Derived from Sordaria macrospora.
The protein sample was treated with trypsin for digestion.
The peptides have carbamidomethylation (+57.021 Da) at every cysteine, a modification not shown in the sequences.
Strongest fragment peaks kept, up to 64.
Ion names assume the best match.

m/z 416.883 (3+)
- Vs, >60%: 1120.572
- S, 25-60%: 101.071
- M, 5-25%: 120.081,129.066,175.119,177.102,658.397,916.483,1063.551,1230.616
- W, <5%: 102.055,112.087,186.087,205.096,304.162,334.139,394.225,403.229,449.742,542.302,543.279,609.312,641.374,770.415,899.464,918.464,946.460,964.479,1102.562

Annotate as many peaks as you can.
{"a2": 101.071, "immonium E": 102.055, "immonium R-NH3": 112.087, "immonium F": 120.081, "b2": 129.066, "y1": 175.119, "GF-CO internal": 177.102, "b3": 186.087, "GF internal": 205.096, "y2": 304.162, "GFE internal": 334.139, "y6++": 394.225, "y3": 403.229, "y7-H2O++": 449.742, "y4-NH3": 542.302, "y5-NH3": 641.374, "y5": 658.397, "y6-NH3": 770.415, "y7-NH3": 899.464, "y7": 916.483, "y8": 1063.551, "y9-H2O": 1102.562, "y9": 1120.572}

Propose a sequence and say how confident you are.
GAGFEEVRVER, 0.99

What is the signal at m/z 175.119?
The peak at m/z 175.119 belongs to y1, i.e. the last residue (R), charge 1+.

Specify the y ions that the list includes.
y1, y2, y3, y5, y6, y7, y8 and y9.

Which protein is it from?
Methyltransferase type 12 domain-containing protein (SMACR_03055, A0A8S8ZSQ6), residues 248 to 258.

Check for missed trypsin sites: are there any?
The enzyme failed to cut after R8, giving a count of 1.